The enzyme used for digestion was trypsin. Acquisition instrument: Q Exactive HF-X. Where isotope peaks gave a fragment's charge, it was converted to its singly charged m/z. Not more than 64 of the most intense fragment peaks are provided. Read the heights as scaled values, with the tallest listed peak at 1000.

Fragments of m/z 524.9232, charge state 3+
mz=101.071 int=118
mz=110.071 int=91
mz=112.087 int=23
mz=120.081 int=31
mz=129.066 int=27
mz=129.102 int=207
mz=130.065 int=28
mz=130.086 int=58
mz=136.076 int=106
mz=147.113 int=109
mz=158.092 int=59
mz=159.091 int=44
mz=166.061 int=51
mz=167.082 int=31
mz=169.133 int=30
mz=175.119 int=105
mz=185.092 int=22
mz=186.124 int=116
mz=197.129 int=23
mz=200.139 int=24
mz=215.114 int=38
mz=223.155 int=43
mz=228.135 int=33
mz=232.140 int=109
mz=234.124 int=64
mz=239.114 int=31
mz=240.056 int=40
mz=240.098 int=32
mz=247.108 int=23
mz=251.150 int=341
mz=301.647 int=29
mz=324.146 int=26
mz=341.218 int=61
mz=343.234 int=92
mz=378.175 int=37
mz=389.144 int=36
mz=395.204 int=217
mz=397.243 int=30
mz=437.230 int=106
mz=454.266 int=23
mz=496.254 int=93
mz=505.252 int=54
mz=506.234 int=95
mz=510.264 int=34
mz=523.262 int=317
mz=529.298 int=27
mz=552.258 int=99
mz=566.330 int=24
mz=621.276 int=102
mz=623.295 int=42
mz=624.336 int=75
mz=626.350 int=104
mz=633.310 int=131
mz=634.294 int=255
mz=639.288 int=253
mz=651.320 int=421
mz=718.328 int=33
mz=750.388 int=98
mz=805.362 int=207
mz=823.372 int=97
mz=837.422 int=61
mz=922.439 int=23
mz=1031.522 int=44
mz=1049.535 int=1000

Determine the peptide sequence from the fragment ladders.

Neutral precursor mass: 1571.748 Da, from m/z 524.9232 at charge 3+.

We read the y series from the C-terminus, starting from water plus a proton (19.018):
y1 175.119: +156.101 = R
y2 232.140: +57.021 = G
y3 395.204: +163.064 = Y
y4 523.262: +128.058 = Q
y5 651.320: +128.058 = Q
y6 750.388: +99.068 = V
y7 837.422: +87.034 = S
Whole peptide (MH+) minus the last y ion: 735.33 = residues not identified by this step

b series (read from the N-terminus; start 1.007, a proton):
b2 251.150: +250.143 = a mass that would fit H + L/I
b3 437.230: +186.080 = W
b4 552.258: +115.028 = D
b5 639.288: +87.030 = S
b7 823.372: +184.084 = a mass that would fit P + S
b8 922.439: +99.067 = V

b 639.288 plus y 837.422 differs from the neutral mass plus two protons by 97.05 = P

Putting the steps together: <250.143>WDSPSVQQYGR. This is not a full sequence.

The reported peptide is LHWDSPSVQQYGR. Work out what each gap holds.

250.143 Da is LH, whose residues add up to 250.143.
Peptide mass: 1571.748 Da (calculated).

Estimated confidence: 99%
Assignments: 101.071 = Q immonium, 110.071 = H immonium, 112.087 = R-NH3 immonium, 136.076 = Y immonium, 158.092 = y1-NH3+, 159.091 = W immonium, 167.082 = int SP-H2O, 175.119 = y1+, 185.092 = int SP, 200.139 = int VQ-CO, 215.114 = y2-NH3+, 223.155 = a2+, 228.135 = int VQ, 232.140 = y2+, 251.150 = b2+, 324.146 = int HW, 378.175 = y3-NH3+, 389.144 = int WDS, 395.204 = y3+, 437.230 = b3+, 505.252 = y4-H2O+, 506.234 = y4-NH3+, 523.262 = y4+, 552.258 = b4+, 621.276 = b5-H2O+, 634.294 = y5-NH3+, 639.288 = b5+, 651.320 = y5+, 718.328 = b6-H2O+, 750.388 = y6+, 805.362 = b7-H2O+, 823.372 = b7+, 837.422 = y7+, 922.439 = b8+